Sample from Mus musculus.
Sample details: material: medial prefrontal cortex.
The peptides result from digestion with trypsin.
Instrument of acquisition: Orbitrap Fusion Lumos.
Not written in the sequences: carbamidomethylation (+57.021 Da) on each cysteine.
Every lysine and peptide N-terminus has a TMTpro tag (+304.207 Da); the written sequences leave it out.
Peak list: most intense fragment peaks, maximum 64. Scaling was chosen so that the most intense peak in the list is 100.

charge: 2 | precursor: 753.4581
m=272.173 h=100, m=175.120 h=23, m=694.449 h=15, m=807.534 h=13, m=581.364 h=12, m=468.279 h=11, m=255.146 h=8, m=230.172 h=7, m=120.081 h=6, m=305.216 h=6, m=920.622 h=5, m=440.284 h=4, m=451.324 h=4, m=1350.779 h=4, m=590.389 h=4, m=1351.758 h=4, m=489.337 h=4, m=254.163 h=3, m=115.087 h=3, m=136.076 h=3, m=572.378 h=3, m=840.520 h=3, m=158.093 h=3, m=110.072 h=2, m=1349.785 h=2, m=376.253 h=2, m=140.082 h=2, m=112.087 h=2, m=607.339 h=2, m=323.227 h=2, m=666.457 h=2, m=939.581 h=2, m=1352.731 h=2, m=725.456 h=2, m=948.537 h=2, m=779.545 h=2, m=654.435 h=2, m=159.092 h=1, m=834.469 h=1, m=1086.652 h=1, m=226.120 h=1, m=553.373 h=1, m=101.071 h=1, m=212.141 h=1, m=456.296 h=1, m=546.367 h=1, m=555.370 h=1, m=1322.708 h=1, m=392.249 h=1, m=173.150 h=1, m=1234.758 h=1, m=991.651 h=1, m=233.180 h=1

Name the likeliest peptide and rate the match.
YLLLLAAGDPR
Conf.: near certain

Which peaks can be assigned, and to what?
112.087: imm(R-NH3); 136.076: imm(Y); 158.093: y1-NH3; 175.120: y1; 254.163: y2-H2O; 255.146: y2-NH3; 272.173: y2; 305.216: tag ion; 440.284: a1; 468.279: b1; 553.373: a2; 581.364: b2; 666.457: a3; 694.449: b3; 807.534: b4; 920.622: b5; 991.651: b6